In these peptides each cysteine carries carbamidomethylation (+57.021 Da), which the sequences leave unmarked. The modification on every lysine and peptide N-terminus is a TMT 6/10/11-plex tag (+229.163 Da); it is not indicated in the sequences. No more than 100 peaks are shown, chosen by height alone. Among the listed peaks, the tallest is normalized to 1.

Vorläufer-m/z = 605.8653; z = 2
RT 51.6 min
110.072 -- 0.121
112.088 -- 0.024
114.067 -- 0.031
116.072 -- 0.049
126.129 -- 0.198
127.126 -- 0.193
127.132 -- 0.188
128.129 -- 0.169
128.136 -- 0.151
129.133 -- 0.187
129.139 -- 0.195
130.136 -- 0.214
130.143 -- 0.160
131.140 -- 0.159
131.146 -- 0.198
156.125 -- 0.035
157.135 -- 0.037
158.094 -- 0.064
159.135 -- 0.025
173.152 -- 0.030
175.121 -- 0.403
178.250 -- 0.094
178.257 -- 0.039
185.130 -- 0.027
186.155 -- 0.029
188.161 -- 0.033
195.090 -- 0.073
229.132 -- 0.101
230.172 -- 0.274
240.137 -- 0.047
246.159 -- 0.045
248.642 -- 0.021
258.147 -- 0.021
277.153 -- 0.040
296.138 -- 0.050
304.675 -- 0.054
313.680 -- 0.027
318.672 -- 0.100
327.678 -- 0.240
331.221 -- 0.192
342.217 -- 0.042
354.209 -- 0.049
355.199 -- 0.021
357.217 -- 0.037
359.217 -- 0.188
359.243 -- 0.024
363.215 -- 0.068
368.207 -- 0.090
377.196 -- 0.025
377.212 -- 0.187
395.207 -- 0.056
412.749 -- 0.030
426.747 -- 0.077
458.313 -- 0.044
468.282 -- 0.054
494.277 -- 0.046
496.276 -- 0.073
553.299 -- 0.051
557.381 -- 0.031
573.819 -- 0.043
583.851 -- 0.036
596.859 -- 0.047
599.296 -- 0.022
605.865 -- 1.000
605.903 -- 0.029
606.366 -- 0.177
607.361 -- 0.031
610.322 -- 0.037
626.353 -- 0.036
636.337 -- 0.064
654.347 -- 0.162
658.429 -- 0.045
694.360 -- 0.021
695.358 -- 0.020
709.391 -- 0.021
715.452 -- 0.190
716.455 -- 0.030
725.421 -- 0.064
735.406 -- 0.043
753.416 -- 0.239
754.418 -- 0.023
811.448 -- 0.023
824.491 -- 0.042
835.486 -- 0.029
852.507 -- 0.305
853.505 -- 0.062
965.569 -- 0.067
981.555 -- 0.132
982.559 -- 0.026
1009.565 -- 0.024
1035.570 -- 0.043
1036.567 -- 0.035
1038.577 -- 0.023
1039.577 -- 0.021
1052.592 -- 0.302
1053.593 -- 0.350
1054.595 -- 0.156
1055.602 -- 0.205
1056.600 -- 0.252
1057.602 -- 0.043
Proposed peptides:
1. EHGTVVIAR: confident
Share of listed intensity explained: 73%; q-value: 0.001; Protein match: Bifunctional ligase/repressor BirA (birA, B8FZE4); Protein positions: 104-112; Precursor neutral mass: 1209.716 Da; Residues the ladder does not order: none
Identified fragments:
* 110.072 = H immonium
* 112.088 = R-17 immonium
* 126.129 = reporter
* 127.126 = reporter
* 127.132 = reporter
* 128.129 = reporter
* 128.136 = reporter
* 129.133 = reporter
* 129.139 = reporter
* 130.136 = reporter
* 130.143 = reporter
* 131.140 = reporter
* 131.146 = reporter
* 157.135 = IA-28 internal
* 158.094 = y1-17
* 175.121 = y1
* 185.130 = IA internal
* 195.090 = HG internal
* 229.132 = y2-17
* 230.172 = tag ion
* 240.137 = GTV-18 internal
* 246.159 = y2
* 258.147 = GTV internal
* 296.138 = HGT internal
* 318.672 = b4-18(2+)
* 327.678 = b4(2+)
* 331.221 = a1
* 342.217 = y3-17
* 357.217 = GTVV internal
* 359.217 = b1
* 359.243 = y3
* 368.207 = b5-18(2+)
* 377.212 = b5(2+)
* 395.207 = HGTV internal
* 426.747 = b6(2+)
* 458.313 = y4
* 468.282 = a2
* 496.276 = b2
* 553.299 = b3
* 557.381 = y5
* 596.859 = precursor-18(2+)
* 605.865 = precursor(2+)
* 606.366 = precursor(2+)+i
* 626.353 = a4
* 636.337 = b4-18
* 654.347 = b4
* 658.429 = y6
* 715.452 = y7
* 716.455 = y7+i
* 725.421 = a5
* 735.406 = b5-18
* 753.416 = b5
* 754.418 = b5+i
* 835.486 = y8-17
* 852.507 = y8
* 853.505 = y8+i
* 965.569 = b7

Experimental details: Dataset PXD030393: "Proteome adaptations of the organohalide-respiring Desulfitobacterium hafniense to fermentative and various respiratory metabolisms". The sample was taken from Desulfitobacterium hafniense DCB-2. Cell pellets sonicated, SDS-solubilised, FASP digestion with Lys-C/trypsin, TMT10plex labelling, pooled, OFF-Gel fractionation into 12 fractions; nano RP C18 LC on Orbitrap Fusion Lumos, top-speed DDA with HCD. Conditions of this sample: strain: DCB-2; material: cells; extract: OFF-Gel peptide fraction; fraction: 10. Protein cleavage by trypsin. Note that the data were acquired on Orbitrap Fusion Lumos with HCD fragmentation.